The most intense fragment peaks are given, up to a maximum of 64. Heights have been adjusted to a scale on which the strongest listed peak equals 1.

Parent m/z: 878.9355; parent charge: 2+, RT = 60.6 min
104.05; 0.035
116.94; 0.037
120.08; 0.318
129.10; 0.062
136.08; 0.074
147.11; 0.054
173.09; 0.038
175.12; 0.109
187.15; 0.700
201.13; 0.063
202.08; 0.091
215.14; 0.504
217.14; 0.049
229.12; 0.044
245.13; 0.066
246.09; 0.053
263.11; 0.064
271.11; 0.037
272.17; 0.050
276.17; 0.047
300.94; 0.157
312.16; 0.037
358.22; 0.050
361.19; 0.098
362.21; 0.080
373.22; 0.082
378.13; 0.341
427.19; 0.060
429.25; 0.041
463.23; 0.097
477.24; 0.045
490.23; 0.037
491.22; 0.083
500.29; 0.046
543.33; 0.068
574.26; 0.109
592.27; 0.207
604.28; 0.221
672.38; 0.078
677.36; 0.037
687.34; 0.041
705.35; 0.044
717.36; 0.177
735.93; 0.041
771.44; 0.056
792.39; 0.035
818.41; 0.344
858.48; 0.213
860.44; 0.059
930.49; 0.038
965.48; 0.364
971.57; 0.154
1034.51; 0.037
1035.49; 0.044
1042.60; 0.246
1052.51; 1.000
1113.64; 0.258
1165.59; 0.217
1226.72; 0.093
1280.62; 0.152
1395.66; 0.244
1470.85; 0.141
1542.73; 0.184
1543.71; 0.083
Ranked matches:
* TLFDDISFTINEGER, 99%
Formula: C77H117N19O28
Precursor mass error: +14.2 ppm
Explained intensity: 69%
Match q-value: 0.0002
Protein match: ABC-F family ATP-binding cassette domain-containing protein (RAK27_17765, A0AAW9KBI4)
Position in protein: 17-31
Species: Carnobacterium maltaromaticum
Fragment matches:
104.05; 0.035 (n/a)
116.94; 0.037 (n/a)
120.08; 0.318 (immonium F)
129.10; 0.062 (n/a)
136.08; 0.074 (n/a)
147.11; 0.054 (n/a)
173.09; 0.038 (n/a)
175.12; 0.109 (y1)
187.15; 0.700 (a2)
201.13; 0.063 (internal-IS)
202.08; 0.091 (n/a)
215.14; 0.504 (b2)
217.14; 0.049 (n/a)
229.12; 0.044 (internal-DI)
245.13; 0.066 (n/a)
246.09; 0.053 (n/a)
263.11; 0.064 (internal-FD)
271.11; 0.037 (n/a)
272.17; 0.050 (n/a)
276.17; 0.047 (n/a)
300.94; 0.157 (n/a)
312.16; 0.037 (n/a)
358.22; 0.050 (n/a)
361.19; 0.098 (y3)
362.21; 0.080 (b3)
373.22; 0.082 (n/a)
378.13; 0.341 (internal-FDD)
427.19; 0.060 (n/a)
429.25; 0.041 (n/a)
463.23; 0.097 (internal-DISF)
477.24; 0.045 (b4)
490.23; 0.037 (y4)
491.22; 0.083 (internal-LFDD)
500.29; 0.046 (n/a)
543.33; 0.068 (n/a)
574.26; 0.109 (b5-H2O)
592.27; 0.207 (b5)
604.28; 0.221 (y5)
672.38; 0.078 (n/a)
677.36; 0.037 (a6)
687.34; 0.041 (b6-H2O)
705.35; 0.044 (b6)
717.36; 0.177 (y6)
735.93; 0.041 (n/a)
771.44; 0.056 (n/a)
792.39; 0.035 (b7)
818.41; 0.344 (y7)
858.48; 0.213 (n/a)
860.44; 0.059 (n/a)
930.49; 0.038 (n/a)
965.48; 0.364 (y8)
971.57; 0.154 (n/a)
1034.51; 0.037 (y9-H2O)
1035.49; 0.044 (y9-NH3)
1042.60; 0.246 (n/a)
1052.51; 1.000 (y9)
1113.64; 0.258 (n/a)
1165.59; 0.217 (y10)
1226.72; 0.093 (n/a)
1280.62; 0.152 (y11)
1395.66; 0.244 (y12)
1470.85; 0.141 (n/a)
1542.73; 0.184 (y13)
1543.71; 0.083 (n/a)

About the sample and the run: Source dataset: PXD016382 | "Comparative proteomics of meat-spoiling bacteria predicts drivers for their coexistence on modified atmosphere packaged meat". Experimental condition: material: bacterial cells; medium: meat simulation medium; time: exponential growth phase. The peptides result from digestion with trypsin. MS instrument: Q Exactive HF-X | fragmentation: HCD.